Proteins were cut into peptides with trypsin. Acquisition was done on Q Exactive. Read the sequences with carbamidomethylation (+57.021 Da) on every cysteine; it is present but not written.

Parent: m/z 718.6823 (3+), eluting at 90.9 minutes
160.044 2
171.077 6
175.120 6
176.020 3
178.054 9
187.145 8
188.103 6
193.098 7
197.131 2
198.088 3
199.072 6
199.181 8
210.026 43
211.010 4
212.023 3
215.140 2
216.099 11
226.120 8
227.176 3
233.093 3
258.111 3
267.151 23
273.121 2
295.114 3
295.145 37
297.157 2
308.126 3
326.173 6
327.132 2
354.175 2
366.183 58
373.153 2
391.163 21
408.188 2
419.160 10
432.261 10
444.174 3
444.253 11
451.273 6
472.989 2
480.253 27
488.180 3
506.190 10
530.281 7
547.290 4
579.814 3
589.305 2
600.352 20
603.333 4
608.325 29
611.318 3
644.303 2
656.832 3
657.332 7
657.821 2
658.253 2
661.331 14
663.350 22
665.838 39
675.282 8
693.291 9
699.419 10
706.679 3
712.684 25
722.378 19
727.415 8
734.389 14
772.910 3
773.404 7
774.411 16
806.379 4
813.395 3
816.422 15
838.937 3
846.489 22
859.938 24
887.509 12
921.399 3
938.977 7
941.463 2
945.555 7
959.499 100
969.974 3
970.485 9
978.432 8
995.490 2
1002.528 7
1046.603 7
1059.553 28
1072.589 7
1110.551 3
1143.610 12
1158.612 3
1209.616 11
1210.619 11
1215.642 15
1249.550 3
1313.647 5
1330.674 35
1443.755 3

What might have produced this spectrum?
QSGYSSTIN(deam)GVGDLLNDREK
Match confidence: 99%

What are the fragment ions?
188.103 -> a2, 198.088 -> b2-H2O, 199.072 -> b2-NH3, 216.099 -> b2, 273.121 -> b3, 308.126 -> int(SGY), 419.160 -> b4-NH3, 432.261 -> y3, 444.253 -> y7(2+), 506.190 -> b5-NH3, 530.281 -> y9(2+), 547.290 -> y4, 579.814 -> y10(2+), 608.325 -> y11(2+), 644.303 -> y5-NH3, 656.832 -> y12-H2O(2+), 657.332 -> y12-NH3(2+), 661.331 -> y5, 665.838 -> y12(2+), 693.291 -> b7-H2O, 712.684 -> parent-H2O(3+), 722.378 -> y13(2+), 772.910 -> y14(2+), 774.411 -> y6, 806.379 -> b8-H2O, 816.422 -> y15(2+), 859.938 -> y16(2+), 887.509 -> y7, 921.399 -> b9-H2O, 941.463 -> y17(2+), 969.974 -> y18(2+), 978.432 -> b10-H2O, 1002.528 -> y8, 1059.553 -> y9, 1158.612 -> y10, 1215.642 -> y11, 1249.550 -> b13-H2O, 1313.647 -> y12-NH3, 1330.674 -> y12, 1443.755 -> y13

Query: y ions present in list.
y3, y4, y5, y6, y7, y8, y9, y10, y11, y12, y13, y14, y15, y16, y17 and y18.